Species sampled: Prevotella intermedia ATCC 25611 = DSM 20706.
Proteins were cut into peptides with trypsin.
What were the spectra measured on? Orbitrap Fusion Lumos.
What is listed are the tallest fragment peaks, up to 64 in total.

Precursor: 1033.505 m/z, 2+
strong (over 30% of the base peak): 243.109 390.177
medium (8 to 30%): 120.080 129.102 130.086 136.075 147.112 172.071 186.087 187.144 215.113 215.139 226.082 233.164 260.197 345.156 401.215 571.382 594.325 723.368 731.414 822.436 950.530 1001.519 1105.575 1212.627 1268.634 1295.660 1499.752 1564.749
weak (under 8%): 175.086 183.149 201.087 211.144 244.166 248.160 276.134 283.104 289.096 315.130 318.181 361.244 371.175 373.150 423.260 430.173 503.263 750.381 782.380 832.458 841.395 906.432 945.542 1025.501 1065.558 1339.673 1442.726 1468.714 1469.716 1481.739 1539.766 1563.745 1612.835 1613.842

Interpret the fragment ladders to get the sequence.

Given a precursor m/z of 1033.505 and a charge of 2+, the neutral mass equals 2064.995 Da.

y ladder from the C-terminus, baseline water + proton = 19.018:
y1 147.112: +128.094 = K
y2 260.197: +113.085 = L/I
y3 423.260: +163.063 = Y
y5 594.325: +171.065 = a gap consistent with G + N
y6 723.368: +129.043 = E
y7 822.436: +99.068 = V
y8 950.530: +128.094 = K
y9 1065.558: +115.028 = D
y10 1212.627: +147.069 = F
y? 1563.745: +351.118 = residues not identified by this step
What remains between the final y ion and the whole peptide (MH+)? 502.26 = residues not identified by this step

b ions, from the N-terminus, starting at a proton (1.007):
b2 172.071: +171.064 = a gap consistent with G + N
b3 243.109: +71.038 = A
b4 390.177: +147.068 = F
b5 503.263: +113.086 = L/I

Reading, N- to C-terminus: [gap 171.064]AFL[gap 351.118]FDKVE[gap 171.065]YLK (unresolved stretches are given as masses). I and L are not distinguished.

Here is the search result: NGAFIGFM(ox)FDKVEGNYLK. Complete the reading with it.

- NG: calculated 171.064, observed 171.064
- GFM(ox): calculated 351.125, observed 351.118
- GN: calculated 171.064, observed 171.065
Total: 2064.998 Da calculated, 2064.995 Da from the precursor.

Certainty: 0.99
Explained peaks:
imm(F)	120.080
y1-H2O	129.102
y1-NH3	130.086
imm(Y)	136.075
y1	147.112
b2	172.071
a3	215.113
b3-NH3	226.082
b3	243.109
y2	260.197
int GAF	276.134
int FIG	318.181
b4-NH3	373.150
b4	390.177
y3	423.260
b5	503.263
y5	594.325
y6	723.368
y13-CH4SO++	750.381
y13++	782.380
y7	822.436
y8	950.530
y9	1065.558
y10	1212.627
y11-CH4SO	1295.660
y12-CH4SO	1442.726
y13-CH4SO	1499.752
y13	1563.745
y13 isotope	1564.749
y14-CH4SO	1612.835
y14-CH4SO isotope	1613.842